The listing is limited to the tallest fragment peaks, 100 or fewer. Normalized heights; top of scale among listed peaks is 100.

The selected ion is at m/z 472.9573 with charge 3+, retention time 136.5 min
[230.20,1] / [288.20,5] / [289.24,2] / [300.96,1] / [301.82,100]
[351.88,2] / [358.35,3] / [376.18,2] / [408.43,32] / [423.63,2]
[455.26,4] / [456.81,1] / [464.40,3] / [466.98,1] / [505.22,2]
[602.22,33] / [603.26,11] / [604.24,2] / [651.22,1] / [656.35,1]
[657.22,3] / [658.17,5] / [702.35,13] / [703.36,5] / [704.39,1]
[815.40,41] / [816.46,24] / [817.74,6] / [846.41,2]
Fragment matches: 376.18 = y1+ +K(tmt), 505.22 = y2+ +E, 602.22 = y3+ +P, 815.40 = b6+, 408.43 = b6++ or y5++, 603.26 = y3+ isotope
Plausible peptides: {"(tmt)-ARSGLTPEK(tmt)": "95%"}
Precursor mass error: -0.1 ppm
Share of listed intensity explained: 39%
Bonds covered: 3 of 8
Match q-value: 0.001
Neutral mass: 1415.850 Da
Order not shown by the fragments: A1-T6

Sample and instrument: Species listed for the study: Homo sapiens and Mus musculus. Experimental condition: material: hippocampus; tmt channels: Ubqln2 knockout and wild type littermates mixed; method: TMT10-plex SPS-MS3, Orbitrap Fusion; fraction: 12. Enzyme: trypsin. MS/MS fragmentation: CID. Fragment tolerance: 0.5 m/z.